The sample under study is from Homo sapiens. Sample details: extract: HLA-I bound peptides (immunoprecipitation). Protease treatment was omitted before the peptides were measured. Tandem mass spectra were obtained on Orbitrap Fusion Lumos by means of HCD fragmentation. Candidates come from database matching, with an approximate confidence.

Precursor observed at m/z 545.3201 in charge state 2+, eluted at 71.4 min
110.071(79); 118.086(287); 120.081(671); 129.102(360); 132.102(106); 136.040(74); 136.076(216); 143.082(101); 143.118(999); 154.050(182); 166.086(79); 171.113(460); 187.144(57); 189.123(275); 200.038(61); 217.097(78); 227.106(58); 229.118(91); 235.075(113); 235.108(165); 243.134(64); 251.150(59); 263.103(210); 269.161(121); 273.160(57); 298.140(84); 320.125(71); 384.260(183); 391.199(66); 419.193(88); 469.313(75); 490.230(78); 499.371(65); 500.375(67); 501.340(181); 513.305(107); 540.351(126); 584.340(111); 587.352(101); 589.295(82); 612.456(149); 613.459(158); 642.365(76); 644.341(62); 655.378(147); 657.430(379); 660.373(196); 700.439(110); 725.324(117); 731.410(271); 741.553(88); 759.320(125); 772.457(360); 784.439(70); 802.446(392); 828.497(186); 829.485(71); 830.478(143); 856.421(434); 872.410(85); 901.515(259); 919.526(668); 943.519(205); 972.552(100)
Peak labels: 143.118 = a2; 120.081 = F immonium; 919.526 = y9; 171.113 = b2; 657.430 = y7; 772.457 = y8; 118.086 = y1; 189.123 = y2; 901.515 = b9; 263.103 = internal FD; 384.260 = internal KLAA; 501.340 = y5; 235.108 = internal FD-CO; 830.478 = b8; 143.082 = internal AA; 972.552 = b10; 419.193 = internal VFDG; 589.295 = b6; 490.230 = b5; 320.125 = internal FDG
Peptide call: AVFDGVKLAAV - 99%
PTMs: none; Chemical formula: C51H84N12O14; Precursor mass error: +2.4 ppm; Matched intensity: 51%; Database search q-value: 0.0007; Organism: Homo sapiens